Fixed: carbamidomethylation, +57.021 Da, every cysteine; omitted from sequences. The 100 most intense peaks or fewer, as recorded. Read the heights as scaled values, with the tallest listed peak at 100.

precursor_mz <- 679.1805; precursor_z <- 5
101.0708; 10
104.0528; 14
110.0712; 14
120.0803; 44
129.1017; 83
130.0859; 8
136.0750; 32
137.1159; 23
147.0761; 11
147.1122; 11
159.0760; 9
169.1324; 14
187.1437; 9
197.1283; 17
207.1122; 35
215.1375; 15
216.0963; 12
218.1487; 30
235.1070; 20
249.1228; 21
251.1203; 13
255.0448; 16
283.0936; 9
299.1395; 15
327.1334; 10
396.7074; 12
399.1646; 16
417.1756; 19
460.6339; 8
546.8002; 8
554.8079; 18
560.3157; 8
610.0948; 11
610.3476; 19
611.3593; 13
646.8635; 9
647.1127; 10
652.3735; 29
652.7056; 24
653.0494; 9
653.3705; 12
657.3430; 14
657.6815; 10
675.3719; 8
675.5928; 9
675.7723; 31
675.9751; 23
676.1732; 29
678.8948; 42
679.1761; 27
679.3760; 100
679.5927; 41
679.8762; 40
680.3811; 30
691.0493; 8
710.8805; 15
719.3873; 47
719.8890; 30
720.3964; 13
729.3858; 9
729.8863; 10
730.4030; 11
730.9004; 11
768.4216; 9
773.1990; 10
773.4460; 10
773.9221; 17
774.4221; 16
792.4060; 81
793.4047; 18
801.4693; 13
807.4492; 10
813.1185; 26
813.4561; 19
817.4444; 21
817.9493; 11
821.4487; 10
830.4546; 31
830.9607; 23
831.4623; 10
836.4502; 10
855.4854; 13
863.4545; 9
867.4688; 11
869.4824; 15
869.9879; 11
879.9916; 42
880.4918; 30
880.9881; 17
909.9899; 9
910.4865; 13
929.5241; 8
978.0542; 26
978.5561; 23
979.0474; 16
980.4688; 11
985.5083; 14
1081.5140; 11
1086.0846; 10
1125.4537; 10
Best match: KVKKYEQGFITDPVVLSPKDRVRDVFEAK [0.90]
PTMs: none
Chemical formula: C155H251N41O44
Monoisotopic mass: 3390.8664 Da
Bond coverage: 11 of 28
From protein: Inosine-5'-monophosphate dehydrogenase 2 (IMPDH2, P12268)
Location: 106-134
Protein's organism: Homo sapiens
Stretches of unproven order: K1-F9, T11-D12, P18-D20, R21-E27
Annotation: 147.1122 -> y1 | 218.1487 -> y2 | 560.3157 -> y9^2 | 730.4030 -> y12^2 | 773.9221 -> y13^2 | 830.4546 -> y14^2 | 879.9916 -> y15^2 | 929.5241 -> y16^2 | 978.0542 -> y17^2 | 652.3735 -> y17^3 | 1086.0846 -> y19^2 | 554.8079 -> b9^2 | 611.3593 -> b10^2 | 719.3873 -> b12^2 | 817.4444 -> b14^2 | 129.1017 -> y1-18 | 130.0859 -> y1-17 | 821.4487 -> y14-18^2 | 710.8805 -> b12-17^2 | 675.7723 -> precursor-17^5 | 679.1761 -> precursor^5 | 101.0708 -> Imm-Q | 120.0803 -> Imm-F | 136.0750 -> Imm-Y | 652.7056 -> y17^3+i | 675.9751 -> precursor-17^5+i | 676.1732 -> precursor-17^5+2i | 679.3760 -> precursor^5+i | 719.8890 -> b12^2+i | 720.3964 -> b12^2+2i | 730.9004 -> y12^2+i | 774.4221 -> y13^2+i | 817.9493 -> b14^2+i | 830.9607 -> y14^2+i | 831.4623 -> y14^2+2i | 880.4918 -> y15^2+i | 880.9881 -> y15^2+2i | 978.5561 -> y17^2+i

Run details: Origin (species): Homo sapiens. The study combines limited proteolysis with SILAC to find proteins whose conformation differs between the non-tumorigenic breast epithelial cell line MCF-10A and the breast cancer cell line MCF-7. Lysates from the two labelled cell lines were mixed and digested either with proteinase K then trypsin, or with trypsin alone. MCF-7 versus MCF-7 mixes served as a null control. Conditions of this sample: material: cell lysate; method: SILAC, Q Exactive; silac pair: MCF-10A vs MCF-7. The sample was digested using trypsin. The method of fragmentation was HCD.